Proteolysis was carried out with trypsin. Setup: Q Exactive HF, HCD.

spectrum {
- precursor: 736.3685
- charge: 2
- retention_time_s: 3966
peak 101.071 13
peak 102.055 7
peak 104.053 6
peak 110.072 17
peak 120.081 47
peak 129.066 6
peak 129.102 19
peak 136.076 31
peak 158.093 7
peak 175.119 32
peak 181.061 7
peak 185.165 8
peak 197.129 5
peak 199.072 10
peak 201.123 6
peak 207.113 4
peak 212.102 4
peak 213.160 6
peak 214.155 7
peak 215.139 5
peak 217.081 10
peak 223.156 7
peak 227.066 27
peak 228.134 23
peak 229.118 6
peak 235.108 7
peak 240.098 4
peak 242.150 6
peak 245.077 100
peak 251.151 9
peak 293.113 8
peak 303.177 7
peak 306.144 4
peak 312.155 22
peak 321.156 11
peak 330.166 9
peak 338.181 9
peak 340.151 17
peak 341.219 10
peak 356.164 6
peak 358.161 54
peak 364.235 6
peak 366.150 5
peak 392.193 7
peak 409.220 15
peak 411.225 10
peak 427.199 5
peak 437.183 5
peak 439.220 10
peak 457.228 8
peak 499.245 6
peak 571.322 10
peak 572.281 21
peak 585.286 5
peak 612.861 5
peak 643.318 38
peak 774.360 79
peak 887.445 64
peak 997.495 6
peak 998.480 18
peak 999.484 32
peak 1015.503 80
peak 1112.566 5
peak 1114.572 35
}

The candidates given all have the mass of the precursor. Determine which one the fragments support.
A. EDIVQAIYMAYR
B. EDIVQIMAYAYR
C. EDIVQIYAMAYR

B
Count of matched b and y ions: 10 for A, 13 for B and 11 for C.

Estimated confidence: very strong
Ion assignments: 245.08 (b2), 1015.50 (y8), 774.36 (y6), 887.45 (y7), 358.16 (b3), 643.32 (y5), 1114.57 (y9), 175.12 (y1), 136.08 (immonium Y), 227.07 (b2-H2O), 228.13 (VQ internal), 572.28 (y4), 998.48 (y8-NH3), 340.15 (b3-H2O), 409.22 (y3), 101.07 (immonium Q), 321.16 (y2-NH3), 439.22 (b4-H2O), 341.22 (IVQ internal), 217.08 (a2), 330.17 (a3), 338.18 (y2), 457.23 (b4), 185.17 (IV-CO internal), 102.06 (a1), 235.11 (AY internal), 392.19 (y3-NH3), 214.16 (QI-CO internal), 158.09 (y1-NH3), 242.15 (QI internal), 201.12 (DI-CO internal), 104.05 (immonium M), 229.12 (DI internal), 213.16 (IV internal), 437.18 (MAYA internal), 366.15 (MAY internal), 585.29 (b5), 306.14 (AYA internal), 207.11 (AY-CO internal)